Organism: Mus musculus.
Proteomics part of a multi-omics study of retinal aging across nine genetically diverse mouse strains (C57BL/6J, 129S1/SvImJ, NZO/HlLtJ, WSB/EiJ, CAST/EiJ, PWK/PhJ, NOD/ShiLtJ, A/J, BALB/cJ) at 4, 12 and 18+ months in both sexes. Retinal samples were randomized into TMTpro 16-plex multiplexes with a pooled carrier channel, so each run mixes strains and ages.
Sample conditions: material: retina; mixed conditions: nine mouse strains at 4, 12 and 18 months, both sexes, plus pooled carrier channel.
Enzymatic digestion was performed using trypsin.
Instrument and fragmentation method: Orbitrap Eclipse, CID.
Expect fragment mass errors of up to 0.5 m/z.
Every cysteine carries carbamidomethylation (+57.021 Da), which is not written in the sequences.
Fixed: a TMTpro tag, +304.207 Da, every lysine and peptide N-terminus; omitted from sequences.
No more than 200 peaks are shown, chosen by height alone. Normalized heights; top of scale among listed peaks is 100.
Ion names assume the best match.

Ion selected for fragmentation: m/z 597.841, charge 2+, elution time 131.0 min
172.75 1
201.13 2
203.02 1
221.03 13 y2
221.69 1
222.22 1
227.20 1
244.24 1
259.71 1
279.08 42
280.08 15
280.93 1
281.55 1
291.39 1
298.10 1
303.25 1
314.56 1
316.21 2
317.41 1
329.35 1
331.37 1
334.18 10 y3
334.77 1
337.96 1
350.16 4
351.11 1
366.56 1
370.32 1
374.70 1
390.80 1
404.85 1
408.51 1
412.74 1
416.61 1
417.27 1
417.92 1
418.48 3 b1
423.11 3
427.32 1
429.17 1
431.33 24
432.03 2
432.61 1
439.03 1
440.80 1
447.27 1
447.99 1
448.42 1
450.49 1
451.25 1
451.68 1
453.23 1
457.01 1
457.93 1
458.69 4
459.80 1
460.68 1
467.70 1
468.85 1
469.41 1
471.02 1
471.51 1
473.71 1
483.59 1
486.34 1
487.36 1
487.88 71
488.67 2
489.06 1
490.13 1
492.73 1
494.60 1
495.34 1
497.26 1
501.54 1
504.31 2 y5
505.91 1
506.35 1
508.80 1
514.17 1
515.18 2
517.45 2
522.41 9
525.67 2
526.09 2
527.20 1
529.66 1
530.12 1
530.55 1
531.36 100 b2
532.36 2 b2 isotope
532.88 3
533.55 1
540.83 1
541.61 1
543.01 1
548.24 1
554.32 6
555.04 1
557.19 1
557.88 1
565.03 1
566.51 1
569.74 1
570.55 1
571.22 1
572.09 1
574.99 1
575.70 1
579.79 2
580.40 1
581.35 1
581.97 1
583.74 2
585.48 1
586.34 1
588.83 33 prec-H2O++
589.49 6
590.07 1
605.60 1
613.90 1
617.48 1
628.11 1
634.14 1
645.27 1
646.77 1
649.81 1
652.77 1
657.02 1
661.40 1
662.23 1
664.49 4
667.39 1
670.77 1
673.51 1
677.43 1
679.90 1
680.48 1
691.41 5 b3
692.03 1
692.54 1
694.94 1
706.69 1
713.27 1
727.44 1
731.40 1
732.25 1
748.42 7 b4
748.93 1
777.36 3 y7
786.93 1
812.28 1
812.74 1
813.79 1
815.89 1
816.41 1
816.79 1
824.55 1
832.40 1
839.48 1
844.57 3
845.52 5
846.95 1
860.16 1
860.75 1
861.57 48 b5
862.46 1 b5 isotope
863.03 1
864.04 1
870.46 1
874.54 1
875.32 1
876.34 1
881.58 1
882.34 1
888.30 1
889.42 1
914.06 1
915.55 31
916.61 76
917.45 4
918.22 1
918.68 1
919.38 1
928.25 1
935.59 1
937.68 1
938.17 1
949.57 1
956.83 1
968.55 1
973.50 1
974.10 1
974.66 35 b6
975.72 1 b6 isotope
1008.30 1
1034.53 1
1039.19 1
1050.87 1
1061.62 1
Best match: LLCGLLSD
Chance of being right: 99%
Mods: only the fixed ones
Chemical formula: C46[13C]7H92N10[15N]2O16S
Calculated monoisotopic mass: 1193.6651 Da
Intensity explained: 40%
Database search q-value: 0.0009
Protein: Macrophage migration inhibitory factor (Mif, P34884)
Species: Mus musculus
Observed mass: 1193.667 Da